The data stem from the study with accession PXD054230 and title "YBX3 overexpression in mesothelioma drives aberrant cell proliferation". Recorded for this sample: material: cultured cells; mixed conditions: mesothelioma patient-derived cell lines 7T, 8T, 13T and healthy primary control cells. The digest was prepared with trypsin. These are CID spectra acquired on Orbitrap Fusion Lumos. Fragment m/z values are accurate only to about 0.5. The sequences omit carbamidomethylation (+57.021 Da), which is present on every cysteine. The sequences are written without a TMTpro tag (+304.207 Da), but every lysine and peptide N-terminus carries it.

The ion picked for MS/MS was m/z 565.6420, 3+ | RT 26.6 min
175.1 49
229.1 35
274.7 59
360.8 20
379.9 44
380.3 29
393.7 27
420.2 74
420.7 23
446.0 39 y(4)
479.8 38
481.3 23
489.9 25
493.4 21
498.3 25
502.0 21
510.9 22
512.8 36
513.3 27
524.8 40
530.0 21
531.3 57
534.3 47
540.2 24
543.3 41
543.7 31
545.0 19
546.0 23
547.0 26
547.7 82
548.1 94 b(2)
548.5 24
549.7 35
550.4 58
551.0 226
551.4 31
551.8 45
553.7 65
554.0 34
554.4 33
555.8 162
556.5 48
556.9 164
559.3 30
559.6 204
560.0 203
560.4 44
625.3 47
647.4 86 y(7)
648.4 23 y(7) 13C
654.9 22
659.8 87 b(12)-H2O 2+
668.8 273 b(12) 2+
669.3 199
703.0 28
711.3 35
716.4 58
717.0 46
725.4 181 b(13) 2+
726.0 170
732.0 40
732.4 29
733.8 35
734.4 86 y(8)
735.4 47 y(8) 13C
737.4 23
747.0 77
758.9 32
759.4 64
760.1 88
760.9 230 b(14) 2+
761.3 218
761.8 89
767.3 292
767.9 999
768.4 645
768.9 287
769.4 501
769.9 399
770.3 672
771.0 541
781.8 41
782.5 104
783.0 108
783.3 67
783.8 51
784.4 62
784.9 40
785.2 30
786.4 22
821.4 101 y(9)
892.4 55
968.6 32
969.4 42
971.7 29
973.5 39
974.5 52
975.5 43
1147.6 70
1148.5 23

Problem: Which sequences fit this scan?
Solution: SRPGTASSSGGSIAR
P(correct): 99%

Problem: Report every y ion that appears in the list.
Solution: y4, y7, y8 and y9.

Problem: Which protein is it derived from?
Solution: Nuclear receptor corepressor 2 (NCOR2, Q9Y618), residues 1510 to 1524.

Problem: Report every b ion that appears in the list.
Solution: b2, b12, b13 and b14.